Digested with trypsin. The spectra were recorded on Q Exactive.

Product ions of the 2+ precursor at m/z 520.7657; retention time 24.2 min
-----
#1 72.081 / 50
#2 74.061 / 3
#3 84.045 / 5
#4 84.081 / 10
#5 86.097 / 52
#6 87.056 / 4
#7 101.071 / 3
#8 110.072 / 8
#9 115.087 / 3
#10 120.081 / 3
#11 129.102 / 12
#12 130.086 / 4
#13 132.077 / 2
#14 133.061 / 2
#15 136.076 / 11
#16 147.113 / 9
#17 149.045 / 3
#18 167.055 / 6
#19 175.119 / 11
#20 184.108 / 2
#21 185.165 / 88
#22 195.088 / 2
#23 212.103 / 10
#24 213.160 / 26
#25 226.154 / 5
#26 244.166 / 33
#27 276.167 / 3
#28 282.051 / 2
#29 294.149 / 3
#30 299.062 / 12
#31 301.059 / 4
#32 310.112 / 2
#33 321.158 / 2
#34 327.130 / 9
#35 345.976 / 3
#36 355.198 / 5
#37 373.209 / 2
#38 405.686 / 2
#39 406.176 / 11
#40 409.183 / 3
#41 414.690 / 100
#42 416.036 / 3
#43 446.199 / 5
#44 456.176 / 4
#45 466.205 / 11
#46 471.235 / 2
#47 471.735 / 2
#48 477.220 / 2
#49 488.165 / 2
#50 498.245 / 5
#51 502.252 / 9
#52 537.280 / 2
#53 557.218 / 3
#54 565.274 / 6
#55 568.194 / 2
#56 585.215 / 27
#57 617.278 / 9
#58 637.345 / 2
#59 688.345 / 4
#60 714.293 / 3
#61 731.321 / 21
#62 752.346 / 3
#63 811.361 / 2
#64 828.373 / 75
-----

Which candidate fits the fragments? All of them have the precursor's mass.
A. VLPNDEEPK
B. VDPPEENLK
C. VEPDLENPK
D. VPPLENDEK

A, namely VLPNDEEPK. Count of matched b and y ions: 10 for A, 2 for B, 3 for C and 2 for D.

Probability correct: 99%
Fragment assignments: 147.113 = y1 +K; 244.166 = y2 +P; 373.209 = y3 +E; 502.252 = y4 +E; 617.278 = y5 +D; 731.321 = y6 +N; 828.373 = y7 +P; 414.690 = y7(2+); 471.235 = y8(2+) +L; 213.160 = b2 +VL; 129.102 = y1-H2O; 130.086 = y1-NH3; 226.154 = y2-H2O; 355.198 = y3-H2O; 714.293 = y6-NH3; 405.686 = y7-H2O(2+); 406.176 = y7-NH3(2+); 185.165 = a2; 184.108 = int. PN-CO; 212.103 = int. PN; 327.130 = int. PND; 456.176 = int. PNDE; 488.165 = int. NDEE; 585.215 = int. PNDEE; 72.081 = imm. V; 84.045 = imm. E-H2O; 84.081 = imm. K-NH3; 86.097 = imm. L/I; 87.056 = imm. N; 471.735 = y8(2+) isotope